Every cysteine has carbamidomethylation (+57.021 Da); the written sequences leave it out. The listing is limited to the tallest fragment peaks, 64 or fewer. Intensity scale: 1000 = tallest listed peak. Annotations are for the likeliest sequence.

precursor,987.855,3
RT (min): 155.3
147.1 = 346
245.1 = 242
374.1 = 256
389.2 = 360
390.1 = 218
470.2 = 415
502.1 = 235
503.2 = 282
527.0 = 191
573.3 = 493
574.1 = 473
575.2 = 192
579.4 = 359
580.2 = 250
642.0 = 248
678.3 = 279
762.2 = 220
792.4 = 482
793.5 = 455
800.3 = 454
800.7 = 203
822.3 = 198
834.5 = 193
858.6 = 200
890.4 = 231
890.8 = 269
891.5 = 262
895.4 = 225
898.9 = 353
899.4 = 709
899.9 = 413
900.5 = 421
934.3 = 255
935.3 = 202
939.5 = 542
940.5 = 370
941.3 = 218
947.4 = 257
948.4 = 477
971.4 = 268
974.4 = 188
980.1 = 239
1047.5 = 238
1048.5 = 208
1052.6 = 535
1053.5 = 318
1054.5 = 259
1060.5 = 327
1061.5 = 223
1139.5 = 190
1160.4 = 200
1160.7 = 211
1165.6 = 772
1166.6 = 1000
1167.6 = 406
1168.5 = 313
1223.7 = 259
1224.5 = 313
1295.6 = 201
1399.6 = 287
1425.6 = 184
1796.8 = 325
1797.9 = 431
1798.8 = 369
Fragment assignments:
m/z 147.1: y1
m/z 389.2: y3
m/z 470.2: b10 2+
m/z 502.1: y4
m/z 527.0: b11 2+
m/z 573.3: y5
m/z 792.4: b9
m/z 834.5: b16 2+
m/z 890.4: y15-NH3 2+ or y15-H2O 2+
m/z 899.4: y15 2+
m/z 939.5: b10
m/z 940.5: b10 M+1
m/z 947.4: y8
m/z 1052.6: b11
m/z 1053.5: b11 M+1
m/z 1060.5: y9
m/z 1061.5: y9 M+1
m/z 1165.6: b12
m/z 1223.7: y10
m/z 1399.6: b26-NH3 2+ or b26-H2O 2+
m/z 1796.8: y15
m/z 1797.9: y15 M+1
Likeliest peptide: IGHGGSALVFLLPM[+15.9949]EEAYINFLAINQK (0.99)
Mods: oxidation on M14 | Elemental formula: C137H213N33O38S | Share of listed intensity explained: 40% | Cleavages seen: 12 of 26 | Protein: ATP-dependent RNA helicase DDX55 (Ddx55, Q6ZPL9) | Position in protein: 362-388 | Observed mass: 2960.543 Da | Order not fixed by the main ion series: I1-V9, P13-E16, N20-L22, N25-Q26

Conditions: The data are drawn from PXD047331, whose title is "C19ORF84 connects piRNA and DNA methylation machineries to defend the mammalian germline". Material from Mus musculus was analysed. Protein cleavage by trypsin. How were the spectra acquired? On Orbitrap Fusion Lumos, using HCD. Fragment masses are of low resolution, good to about 0.5 m/z.